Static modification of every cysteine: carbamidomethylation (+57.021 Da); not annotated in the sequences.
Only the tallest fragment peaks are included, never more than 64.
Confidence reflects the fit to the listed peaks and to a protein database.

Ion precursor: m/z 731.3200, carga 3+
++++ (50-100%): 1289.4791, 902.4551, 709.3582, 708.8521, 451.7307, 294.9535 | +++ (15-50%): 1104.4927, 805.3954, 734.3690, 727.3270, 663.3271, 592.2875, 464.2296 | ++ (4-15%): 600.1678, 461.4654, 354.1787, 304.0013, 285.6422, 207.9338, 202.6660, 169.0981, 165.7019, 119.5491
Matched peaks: 464.2296 y4+; 592.2875 y5+ +Q; 663.3271 y6+ +A; 734.3690 y7+ +A; 805.3954 y8+ +A; 902.4551 y9+ +P; 451.7307 y9++; 169.0981 internal PA
Peptide matches:
#1 GSEENKEEGGASDPAAAQGMTR, probable, 90%
Formula: C85H138N28O38S
Precursor mass error: -3.0 ppm
Protein: Complexin-4 (CPLX4, Q7Z7G2)
Taxon: Homo sapiens
Precursor neutral mass: 2190.938 Da

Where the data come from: The sample material stems from Homo sapiens. Frag. method: HCD.